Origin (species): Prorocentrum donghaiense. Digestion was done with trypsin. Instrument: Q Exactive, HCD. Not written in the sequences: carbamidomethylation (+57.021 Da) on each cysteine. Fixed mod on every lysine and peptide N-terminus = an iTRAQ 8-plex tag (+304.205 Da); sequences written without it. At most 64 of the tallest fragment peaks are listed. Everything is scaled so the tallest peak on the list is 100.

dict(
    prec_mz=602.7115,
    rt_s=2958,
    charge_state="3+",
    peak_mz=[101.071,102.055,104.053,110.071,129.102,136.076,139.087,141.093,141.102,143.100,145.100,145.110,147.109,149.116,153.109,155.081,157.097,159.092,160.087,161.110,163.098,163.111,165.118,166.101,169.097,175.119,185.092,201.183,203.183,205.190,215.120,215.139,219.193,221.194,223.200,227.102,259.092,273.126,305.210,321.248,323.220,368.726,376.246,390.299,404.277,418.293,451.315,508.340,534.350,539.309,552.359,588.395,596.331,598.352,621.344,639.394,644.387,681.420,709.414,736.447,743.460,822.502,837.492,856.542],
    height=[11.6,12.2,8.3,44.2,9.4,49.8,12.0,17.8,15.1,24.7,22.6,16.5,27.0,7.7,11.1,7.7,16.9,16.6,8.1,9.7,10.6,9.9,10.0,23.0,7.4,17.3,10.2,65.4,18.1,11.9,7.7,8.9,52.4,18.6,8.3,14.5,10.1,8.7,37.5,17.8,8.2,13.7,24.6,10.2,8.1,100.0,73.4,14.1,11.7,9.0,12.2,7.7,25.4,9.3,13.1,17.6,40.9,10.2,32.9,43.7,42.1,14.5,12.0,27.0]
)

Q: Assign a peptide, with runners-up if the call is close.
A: LPEVLITPSTK [0.99]

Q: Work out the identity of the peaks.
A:
mz,ion
102.055,immonium E
305.210,intact tag
368.726,y(4)^2
390.299,a(1)
418.293,b(1)
451.315,y(1)
534.350,y(2)-18
552.359,y(2)
639.394,y(3)
644.387,b(3)
736.447,y(4)
743.460,b(4)
837.492,y(5)
856.542,b(5)

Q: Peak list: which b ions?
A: b1, b3, b4 and b5.

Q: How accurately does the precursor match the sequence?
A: Theoretical m/z = 602.7114, thus error = +0.2 ppm.

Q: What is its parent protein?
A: phosphoribosylaminoimidazolesuccinocarboxamide synthase (PCOR1329_LOCUS62623, A0ABN9W398, Prorocentrum cordatum), residues 162 to 172.